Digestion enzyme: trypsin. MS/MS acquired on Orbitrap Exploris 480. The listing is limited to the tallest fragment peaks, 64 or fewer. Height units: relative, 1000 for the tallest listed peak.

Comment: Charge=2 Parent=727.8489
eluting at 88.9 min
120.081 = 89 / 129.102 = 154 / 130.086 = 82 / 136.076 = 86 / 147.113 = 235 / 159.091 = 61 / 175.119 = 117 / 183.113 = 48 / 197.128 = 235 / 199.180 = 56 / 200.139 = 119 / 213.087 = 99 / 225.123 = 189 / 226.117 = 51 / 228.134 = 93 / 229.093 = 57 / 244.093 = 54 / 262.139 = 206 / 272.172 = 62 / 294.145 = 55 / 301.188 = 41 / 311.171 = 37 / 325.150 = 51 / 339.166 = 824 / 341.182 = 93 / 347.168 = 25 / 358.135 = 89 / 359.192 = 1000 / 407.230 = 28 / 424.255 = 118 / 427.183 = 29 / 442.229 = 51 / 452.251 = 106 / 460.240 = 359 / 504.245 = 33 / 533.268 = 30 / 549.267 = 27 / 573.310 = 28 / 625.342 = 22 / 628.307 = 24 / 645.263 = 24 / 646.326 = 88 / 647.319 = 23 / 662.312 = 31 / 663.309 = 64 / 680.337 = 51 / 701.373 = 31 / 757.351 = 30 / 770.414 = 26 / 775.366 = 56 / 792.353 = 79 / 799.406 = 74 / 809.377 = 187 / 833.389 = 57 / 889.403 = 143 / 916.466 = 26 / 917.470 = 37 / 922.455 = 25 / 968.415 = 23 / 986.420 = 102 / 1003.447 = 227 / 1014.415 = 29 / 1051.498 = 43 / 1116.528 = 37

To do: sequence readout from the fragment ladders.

Precursor record: m/z 727.8489 | charge 2+ | neutral mass 1453.683 Da.

Starting from water plus a proton (19.018), the y series reads from the C-terminus:
y1 147.113: +128.095 = K
y2 262.139: +115.026 = D
y3 359.192: +97.053 = P
y4 460.240: +101.048 = T
y5 646.326: +186.086 = W
y6 775.366: +129.040 = E
y7 889.403: +114.037 = N
y8 1003.447: +114.044 = N
y9 1116.528: +113.081 = L/I
Spacing between the final y ion and MH+: 338.16 = residues left unassigned

Reading the b ions from the N-terminus, with a proton (1.007) as the start:
b? 225.123: +224.116 = residues left unassigned
b? 339.166: +114.043 = N
b? 452.251: +113.085 = L/I
b? 680.337: +228.086 = perhaps M + P, or N + N (order unknown)
b? 809.377: +129.040 = E

Reading, N- to C-terminus: <224.116>NLNNEWTPDK (unresolved stretches are given as masses). L stands for leucine or isoleucine, which have the same mass.

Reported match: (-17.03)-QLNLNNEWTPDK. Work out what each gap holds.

(-17.03)-QL accounts for the 224.116 gap (calc. 224.116).
Peptide mass: 1453.684 Da (calculated).

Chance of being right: 0.99
Fragment ions:
y1-H2O	129.10
y1-NH3	130.09
y1	147.11
imm(W)	159.09
a2	197.13
int LN-CO	200.14
int PD	213.09
b2	225.12
int LN	228.13
int NN	229.09
int NE	244.09
y2	262.14
a3	311.17
b3	339.17
y3-H2O	341.18
int NNE	358.14
y3	359.19
a4	424.26
y4-H2O	442.23
b4	452.25
y4	460.24
b5-NH3	549.27
y5-H2O	628.31
y5	646.33
b6-NH3	663.31
b6	680.34
y6-H2O	757.35
y6	775.37
b7-NH3	792.35
b7	809.38
y7	889.40
y8-NH3	986.42
y8	1003.45
y9	1116.53